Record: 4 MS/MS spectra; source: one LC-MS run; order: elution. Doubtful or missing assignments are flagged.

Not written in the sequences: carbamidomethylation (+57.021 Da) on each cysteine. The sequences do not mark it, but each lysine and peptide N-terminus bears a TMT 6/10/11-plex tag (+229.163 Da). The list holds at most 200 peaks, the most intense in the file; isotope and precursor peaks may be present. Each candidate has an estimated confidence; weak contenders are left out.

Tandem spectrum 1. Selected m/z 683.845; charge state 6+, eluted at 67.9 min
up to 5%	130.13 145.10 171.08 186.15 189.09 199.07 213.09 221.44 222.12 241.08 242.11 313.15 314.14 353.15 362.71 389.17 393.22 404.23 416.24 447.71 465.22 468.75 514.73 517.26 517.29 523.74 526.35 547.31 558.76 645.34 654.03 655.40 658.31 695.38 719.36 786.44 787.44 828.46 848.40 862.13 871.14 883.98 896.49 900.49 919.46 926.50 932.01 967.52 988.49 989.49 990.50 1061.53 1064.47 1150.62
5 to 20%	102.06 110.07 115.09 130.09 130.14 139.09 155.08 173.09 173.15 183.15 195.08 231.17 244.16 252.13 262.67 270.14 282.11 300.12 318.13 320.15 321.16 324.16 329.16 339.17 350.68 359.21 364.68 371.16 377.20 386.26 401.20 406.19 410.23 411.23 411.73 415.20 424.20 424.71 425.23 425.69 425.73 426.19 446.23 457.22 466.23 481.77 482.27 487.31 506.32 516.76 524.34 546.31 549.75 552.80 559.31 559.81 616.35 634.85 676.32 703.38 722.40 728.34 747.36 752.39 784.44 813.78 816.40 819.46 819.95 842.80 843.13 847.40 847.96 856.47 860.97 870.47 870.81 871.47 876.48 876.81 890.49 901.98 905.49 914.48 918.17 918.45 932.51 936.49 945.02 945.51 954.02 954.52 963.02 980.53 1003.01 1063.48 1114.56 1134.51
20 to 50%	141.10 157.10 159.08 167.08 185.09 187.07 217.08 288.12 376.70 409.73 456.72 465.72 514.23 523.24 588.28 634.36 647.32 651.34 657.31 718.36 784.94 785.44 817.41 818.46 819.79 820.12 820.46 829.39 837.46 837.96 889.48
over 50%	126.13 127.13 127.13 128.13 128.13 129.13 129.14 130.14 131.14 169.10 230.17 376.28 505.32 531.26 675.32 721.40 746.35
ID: EGDGSATTDAAPATS(ph)PKAEEPSKAGDAPSEEK
Confidence: 80%
Other possibilities: EGDGSATTDAAPAT(ph)SPKAEEPSKAGDAPSEEK [15%]
The fragments leave the site open.
From protein: Neuromodulin (Gap43, P06837); Observed mass: 4097.026 Da
Fragment matches, assuming the first:
746.35: b6
230.17: cleaved tag
127.13: tag reporter
126.13: tag reporter
675.32: b5
130.14: tag reporter
128.13: tag reporter
376.28: y1
127.13: tag reporter
505.32: y2
128.13: tag reporter
531.26: b3
131.14: tag reporter
129.14: tag reporter
721.40: y4
129.13: tag reporter
657.31: b5-H2O
785.44: internal PSKAGD
634.36: y3
718.36: a6
588.28: b4
819.79: y17 3+
647.32: a5
837.46: y12 2+
820.12: y17 3+ M+1
818.46: y5
829.39: b7-H2O
837.96: y12 2+ M+1
889.48: y6
288.12: internal TDA
409.73: y5 2+
820.46: y17 3+ M+2
847.40: b7
1063.48: b9
819.46: y5 M+1
747.36: b6 M+1
784.44: internal PKAEE
270.14: internal PAT
676.32: b5 M+1
102.06: immonium E
300.12: internal TTD-H2O
359.21: b1
728.34: b6-H2O
703.38: y4-H2O
722.40: y4 M+1
487.31: y2-H2O
318.13: internal TTD
252.13: internal PAT-H2O
244.16: y2-H2O 2+
901.98: y13 2+
1134.51: b10
1114.56: y9-H2O
371.16: internal DAPS
231.17: cleaved tag M+1
506.32: y2 M+1
616.35: y3-H2O
410.23: y5 2+ M+1
130.14: tag reporter
890.49: y6 M+1
786.44: internal PSKAGD M+1
719.36: a6 M+1
655.40: internal PKAE
787.44: internal PSKAGD M+2
389.17: internal ATTD
416.24: b2
658.31: b5-H2O M+1
848.40: b7 M+1
1064.47: b9 M+1
1061.53: y8
526.35: internal PKA
314.14: internal EPS
130.13: tag reporter

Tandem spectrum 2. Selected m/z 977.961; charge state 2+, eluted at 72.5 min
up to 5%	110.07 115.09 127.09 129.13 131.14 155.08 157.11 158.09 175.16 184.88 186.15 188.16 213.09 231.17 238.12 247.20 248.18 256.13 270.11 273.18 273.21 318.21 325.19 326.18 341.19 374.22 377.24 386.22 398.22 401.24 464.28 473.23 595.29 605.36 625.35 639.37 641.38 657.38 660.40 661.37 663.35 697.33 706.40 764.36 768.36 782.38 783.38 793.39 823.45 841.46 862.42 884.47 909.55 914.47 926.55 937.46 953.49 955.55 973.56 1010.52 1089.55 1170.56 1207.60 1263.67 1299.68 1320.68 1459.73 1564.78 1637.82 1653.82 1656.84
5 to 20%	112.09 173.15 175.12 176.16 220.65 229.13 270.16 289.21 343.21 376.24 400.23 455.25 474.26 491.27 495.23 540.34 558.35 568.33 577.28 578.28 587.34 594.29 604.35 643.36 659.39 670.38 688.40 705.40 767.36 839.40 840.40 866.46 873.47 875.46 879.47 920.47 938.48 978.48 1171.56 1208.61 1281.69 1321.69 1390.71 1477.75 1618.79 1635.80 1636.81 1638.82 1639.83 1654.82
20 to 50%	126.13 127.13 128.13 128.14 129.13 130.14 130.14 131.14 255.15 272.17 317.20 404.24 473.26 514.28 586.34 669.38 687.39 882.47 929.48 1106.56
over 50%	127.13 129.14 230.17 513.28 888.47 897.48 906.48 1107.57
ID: SSSLT(ph)PGLGGPDSM(ox)APR
Confidence: 98%
Other possibilities: none close
Modified residues: phosphorylation on T5 and oxidation on M14; Molecular formula: C75[13C]4H133N21[15N]O31PS; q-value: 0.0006; From protein: Protein shisa-7 (Shisa7, Q8C3Q5); Observed mass: 1953.907 Da
Fragment matches:
513.28: y5-CH4SO
127.13: tag reporter
129.14: tag reporter
230.17: cleaved tag
129.13: tag reporter
127.13: tag reporter
473.26: b3-H2O
128.13: tag reporter
130.14: tag reporter
1106.56: y12-CH4SO
317.20: b1
131.14: tag reporter
130.14: tag reporter
128.14: tag reporter
255.15: y2-NH3
514.28: y5-CH4SO M+1
126.13: tag reporter
687.39: b5-H3PO4
586.34: b4-H2O
404.24: b2
272.17: y2
289.21: a1
767.36: b5-H2O
343.21: y3
577.28: y5
474.26: b3-H2O M+1
376.24: a2
175.12: y1
688.40: b5-H3PO4 M+1
604.35: b4
839.40: y9-CH4SO
578.28: y5 M+1
491.27: b3
112.09: immonium R-NH3
587.34: b4-H2O M+1
326.18: y3-NH3
1170.56: y12
386.22: b2-H2O
768.36: b5-H2O M+1
377.24: a2 M+1
318.21: b1 M+1
605.36: b4 M+1
158.09: y1-NH3
782.38: y8-CH4SO
231.17: cleaved tag M+1
841.46: b7-H3PO4
129.13: tag reporter
131.14: tag reporter
270.11: internal GPD
783.38: y8-CH4SO M+1
325.19: internal PGLG
157.11: y1-H2O
273.18: y2 M+1

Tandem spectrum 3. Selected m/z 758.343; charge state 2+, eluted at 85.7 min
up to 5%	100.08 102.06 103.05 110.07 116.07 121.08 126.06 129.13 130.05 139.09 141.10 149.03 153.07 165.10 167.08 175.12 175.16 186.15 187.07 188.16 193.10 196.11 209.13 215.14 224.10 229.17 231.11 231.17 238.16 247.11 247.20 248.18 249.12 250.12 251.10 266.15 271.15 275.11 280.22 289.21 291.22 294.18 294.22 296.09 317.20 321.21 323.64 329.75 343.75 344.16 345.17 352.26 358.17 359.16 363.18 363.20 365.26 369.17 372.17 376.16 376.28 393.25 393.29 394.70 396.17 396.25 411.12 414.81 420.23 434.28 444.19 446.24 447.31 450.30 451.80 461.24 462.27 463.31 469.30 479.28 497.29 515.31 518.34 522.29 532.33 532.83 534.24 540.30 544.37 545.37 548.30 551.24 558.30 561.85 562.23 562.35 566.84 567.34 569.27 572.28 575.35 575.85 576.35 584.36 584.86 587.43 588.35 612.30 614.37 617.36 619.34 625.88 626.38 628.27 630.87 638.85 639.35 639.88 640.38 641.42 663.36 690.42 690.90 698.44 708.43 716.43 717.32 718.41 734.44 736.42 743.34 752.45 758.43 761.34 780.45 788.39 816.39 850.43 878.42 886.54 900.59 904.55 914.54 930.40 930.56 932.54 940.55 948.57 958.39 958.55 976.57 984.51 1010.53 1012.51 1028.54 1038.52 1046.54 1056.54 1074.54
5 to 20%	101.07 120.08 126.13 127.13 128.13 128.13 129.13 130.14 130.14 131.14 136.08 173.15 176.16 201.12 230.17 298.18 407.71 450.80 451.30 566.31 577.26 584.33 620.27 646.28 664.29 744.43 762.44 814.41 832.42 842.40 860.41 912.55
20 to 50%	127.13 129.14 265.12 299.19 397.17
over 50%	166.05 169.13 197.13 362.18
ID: S(ph)PTS(ph)PVPVPVM(ox)
Confidence: 95%
Other possibilities: none close
Modified residues: phosphorylation on S1, phosphorylation on S4 and oxidation on M11; Molecular formula: C58[13C]4H105N12[15N]O24P2S; From protein: Protein kinase C gamma type (Prkcg, P63318); Observed mass: 1514.671 Da
Fragment matches:
362.18: y3
166.05: y1
265.12: y2
397.17: b1
127.13: tag reporter
129.14: tag reporter
230.17: cleaved tag
127.13: tag reporter
126.13: tag reporter
128.13: tag reporter
664.29: b4-H3PO4
130.14: tag reporter
131.14: tag reporter
129.13: tag reporter
128.13: tag reporter
298.18: y3-CH4SO
577.26: b3-H2O
130.14: tag reporter
860.41: b6-H3PO4
201.12: y2-CH4SO
958.39: b6
930.40: a6
690.42: y7-CH4SO
344.16: y3-H2O
294.18: internal PVP
558.30: y5
497.29: b3-H3PO4
102.06: y1-CH4SO
461.24: y4
1056.54: b8-H3PO4
369.17: a1
393.25: internal PVPV
363.18: y3 M+1
562.23: internal PTS(ph)PV
396.25: b2-H3PO4
345.17: y3-H2O M+1
231.17: cleaved tag M+1
129.13: tag reporter
761.34: b5-H3PO4
247.11: y2-H2O

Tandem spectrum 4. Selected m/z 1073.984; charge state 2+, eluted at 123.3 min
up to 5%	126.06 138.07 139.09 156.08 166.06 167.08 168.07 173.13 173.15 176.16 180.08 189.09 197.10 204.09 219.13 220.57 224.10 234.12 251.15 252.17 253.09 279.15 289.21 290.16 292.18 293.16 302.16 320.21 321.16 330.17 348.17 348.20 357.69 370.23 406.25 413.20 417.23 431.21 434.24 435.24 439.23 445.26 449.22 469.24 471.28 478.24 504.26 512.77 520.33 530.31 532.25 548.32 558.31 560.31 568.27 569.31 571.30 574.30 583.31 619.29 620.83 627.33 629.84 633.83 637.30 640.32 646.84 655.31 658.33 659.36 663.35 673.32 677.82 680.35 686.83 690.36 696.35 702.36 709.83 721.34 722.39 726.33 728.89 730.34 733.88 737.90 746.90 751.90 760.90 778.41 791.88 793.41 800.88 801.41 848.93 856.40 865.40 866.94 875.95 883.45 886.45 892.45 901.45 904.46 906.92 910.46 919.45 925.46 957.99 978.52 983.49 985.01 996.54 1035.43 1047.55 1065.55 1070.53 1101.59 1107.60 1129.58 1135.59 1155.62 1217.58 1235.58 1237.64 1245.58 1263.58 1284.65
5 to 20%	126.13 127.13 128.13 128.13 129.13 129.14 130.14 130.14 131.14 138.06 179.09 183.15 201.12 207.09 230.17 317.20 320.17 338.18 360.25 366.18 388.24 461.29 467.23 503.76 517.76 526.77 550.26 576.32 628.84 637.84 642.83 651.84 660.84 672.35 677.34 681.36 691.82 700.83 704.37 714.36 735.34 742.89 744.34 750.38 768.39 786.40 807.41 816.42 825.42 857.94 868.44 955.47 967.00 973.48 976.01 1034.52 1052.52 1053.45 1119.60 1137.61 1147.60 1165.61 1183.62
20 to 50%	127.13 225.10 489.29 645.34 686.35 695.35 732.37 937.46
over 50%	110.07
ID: SATSSSPGS(ph)PIHSLETS(ph)L
Confidence: 30%
Other possibilities: SATSSS(ph)PGS(ph)PIHSLETSL [20%]; SATSSS(ph)PGSPIHSLETS(ph)L [15%]; SATSSSPGS(ph)PIHSLET(ph)SL [10%]
The fragments leave the site open.
Observed mass: 2145.953 Da
Fragment matches, assuming the first:
110.07: immonium H
732.37: b6-H2O
489.29: b3
645.34: b5-H2O
127.13: tag reporter
388.24: b2
230.17: cleaved tag
317.20: b1
129.13: tag reporter
127.13: tag reporter
467.23: internal HSLE
576.32: b4
131.14: tag reporter
130.14: tag reporter
750.38: b6
129.14: tag reporter
128.13: tag reporter
1183.62: b11-H3PO4
1053.45: b9-H2O
973.48: b9-H3PO4
128.13: tag reporter
768.39: y7-H3PO4
338.18: internal IHS
126.13: tag reporter
130.14: tag reporter
660.84: b12-H3PO4 2+
201.12: y2-H3PO4
360.25: a2
700.83: b12-H2O 2+
744.34: b13-H2O 2+
320.17: internal IHS-H2O
825.42: b15-H3PO4 2+
461.29: a3
348.20: internal PIH
663.35: b5
1263.58: b11-H2O
558.31: b4-H2O
289.21: a1
548.32: a4
886.45: b8-H2O
471.28: b3-H2O
435.24: internal PIHS
800.88: b14-H2O 2+
330.17: internal SLE
1070.53: b10-H3PO4
722.39: a6
904.46: b8
431.21: y4-H3PO4
865.40: b15-H2O 2+
370.23: b2-H2O
760.90: b14-H3PO4 2+
709.83: b12 2+
875.95: b16-H3PO4 2+

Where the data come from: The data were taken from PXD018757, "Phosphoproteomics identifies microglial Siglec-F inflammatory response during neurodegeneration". This sample is of Mus musculus origin. Recorded for this sample: method: TMT labelled, phosphopeptide enrichment, LC-MS/MS. Protease for the digest: trypsin. Fragmentation used: HCD.